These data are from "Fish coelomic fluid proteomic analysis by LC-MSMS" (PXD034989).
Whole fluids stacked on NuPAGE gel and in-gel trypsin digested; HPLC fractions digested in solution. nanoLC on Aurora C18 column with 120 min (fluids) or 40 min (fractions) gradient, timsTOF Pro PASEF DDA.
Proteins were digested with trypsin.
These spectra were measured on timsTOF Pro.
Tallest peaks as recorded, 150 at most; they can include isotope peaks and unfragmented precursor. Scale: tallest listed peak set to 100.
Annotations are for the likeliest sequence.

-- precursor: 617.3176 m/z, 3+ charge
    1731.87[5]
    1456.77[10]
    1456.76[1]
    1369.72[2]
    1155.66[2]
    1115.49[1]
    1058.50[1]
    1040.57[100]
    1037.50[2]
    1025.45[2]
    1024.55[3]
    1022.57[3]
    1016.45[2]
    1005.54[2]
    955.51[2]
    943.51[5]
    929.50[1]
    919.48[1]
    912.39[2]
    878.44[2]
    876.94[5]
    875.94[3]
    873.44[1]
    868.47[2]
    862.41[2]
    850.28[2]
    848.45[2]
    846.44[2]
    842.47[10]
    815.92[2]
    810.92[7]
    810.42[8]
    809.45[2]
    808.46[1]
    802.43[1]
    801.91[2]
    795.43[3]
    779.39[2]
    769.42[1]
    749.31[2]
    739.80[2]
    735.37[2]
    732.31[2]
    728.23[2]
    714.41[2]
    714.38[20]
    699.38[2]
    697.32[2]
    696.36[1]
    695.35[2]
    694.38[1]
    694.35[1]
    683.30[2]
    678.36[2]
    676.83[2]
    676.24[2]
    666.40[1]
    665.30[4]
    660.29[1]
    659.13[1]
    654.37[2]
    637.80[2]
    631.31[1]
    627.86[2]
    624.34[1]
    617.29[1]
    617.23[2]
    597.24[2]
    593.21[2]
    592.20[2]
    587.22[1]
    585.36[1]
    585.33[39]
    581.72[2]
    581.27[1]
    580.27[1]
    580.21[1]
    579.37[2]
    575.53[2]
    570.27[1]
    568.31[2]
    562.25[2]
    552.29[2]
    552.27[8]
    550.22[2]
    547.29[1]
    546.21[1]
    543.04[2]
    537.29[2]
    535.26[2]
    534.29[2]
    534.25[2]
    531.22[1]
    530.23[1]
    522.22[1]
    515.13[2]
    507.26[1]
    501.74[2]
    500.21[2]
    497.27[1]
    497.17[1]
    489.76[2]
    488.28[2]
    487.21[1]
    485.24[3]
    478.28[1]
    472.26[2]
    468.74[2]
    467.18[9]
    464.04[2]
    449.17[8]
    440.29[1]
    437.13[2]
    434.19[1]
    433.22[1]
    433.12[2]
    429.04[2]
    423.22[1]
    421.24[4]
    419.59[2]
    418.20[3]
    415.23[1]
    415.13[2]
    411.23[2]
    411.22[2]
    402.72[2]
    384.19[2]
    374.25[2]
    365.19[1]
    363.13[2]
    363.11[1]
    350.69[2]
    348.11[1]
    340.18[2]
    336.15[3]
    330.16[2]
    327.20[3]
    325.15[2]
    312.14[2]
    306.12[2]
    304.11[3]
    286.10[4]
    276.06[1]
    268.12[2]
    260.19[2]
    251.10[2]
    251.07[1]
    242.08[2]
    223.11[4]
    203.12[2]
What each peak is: a2+ = 203.12, internal-SDT = 304.11, internal-PTK = 327.20, internal-EPI = 340.18, internal-PIEA = 411.22, internal-LPTK = 440.29, internal-YSDT = 467.18, y8++ = 472.26, y4+ = 488.28, internal-MYSD = 497.17, y5-NH3+ = 568.31, y5+ = 585.33, y11++ = 627.86, y6+ = 714.38, y14-NH3++ = 801.91, y14++ = 810.42, y14++ M+1 = 810.92, y7+ = 842.47, y15++ = 875.94, y8+ = 943.51, y9-H2O+ = 1022.57, y9+ = 1040.57, y12+ = 1369.72, y13+ = 1456.77
Interpretation: VMYSDTLPTKEPIEAR
Match probability: 99%
Not ruled out: none in contention
Mods: none
Elemental formula: C81H132N20O27S
Calculated monoisotopic mass: 1848.9292 Da
Mass error: +1.0 ppm
Intensity explained: 49%
Neutral mass: 1848.931 Da
Residues the ladder does not order: T6-L7, I13-R16